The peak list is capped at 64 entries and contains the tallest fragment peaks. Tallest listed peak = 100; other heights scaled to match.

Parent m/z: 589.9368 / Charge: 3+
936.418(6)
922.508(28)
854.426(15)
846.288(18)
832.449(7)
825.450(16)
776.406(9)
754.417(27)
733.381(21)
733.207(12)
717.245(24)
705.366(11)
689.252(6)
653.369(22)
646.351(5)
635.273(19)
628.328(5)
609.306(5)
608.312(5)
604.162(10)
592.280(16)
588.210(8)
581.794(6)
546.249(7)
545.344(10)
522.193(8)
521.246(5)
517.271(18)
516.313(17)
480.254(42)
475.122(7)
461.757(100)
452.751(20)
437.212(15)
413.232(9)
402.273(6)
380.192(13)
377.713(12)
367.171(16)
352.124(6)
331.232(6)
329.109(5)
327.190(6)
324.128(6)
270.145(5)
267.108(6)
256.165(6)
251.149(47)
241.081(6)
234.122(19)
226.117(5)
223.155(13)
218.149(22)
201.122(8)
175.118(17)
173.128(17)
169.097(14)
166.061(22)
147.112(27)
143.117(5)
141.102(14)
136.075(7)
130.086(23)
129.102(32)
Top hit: IHEGC(triox)EEPATHNALAK, probability 90%
PTMs: trioxidation on C5
Molecular formula: C72H114N22O28S
Calculated monoisotopic mass: 1766.7894 Da
Bonds covered: 14 of 15
Order not shown by the fragments: I1-H2
Fragment assignments:
129.102 → y1-18
130.086 → y1-17
141.102 → int PA-28
147.112 → y1
169.097 → int PA
201.122 → y2-17
218.149 → y2
223.155 → a2
251.149 → b2
256.165 → int ALA
267.108 → int HE
270.145 → int PAT
324.128 → int HEG
327.190 → y6^2
331.232 → y3
377.713 → y7^2
380.192 → b3
402.273 → y4
413.232 → y8^2
437.212 → b4
452.751 → y9-18^2
461.757 → y9^2
475.122 → int HEGC(triox)
516.313 → y5
517.271 → y10-18^2
521.246 → int PATHN
581.794 → y11-18^2
588.210 → b5
592.280 → int PATHNA
653.369 → y6
689.252 → a6
717.245 → b6
754.417 → y7
825.450 → y8
846.288 → b7
922.508 → y9

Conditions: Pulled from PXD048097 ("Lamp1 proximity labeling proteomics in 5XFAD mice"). Origin (species): Mus musculus. Recorded for this sample: treatment: proximity labeling with Lamp1 bait. Protease: trypsin. Acquired on Q Exactive with HCD.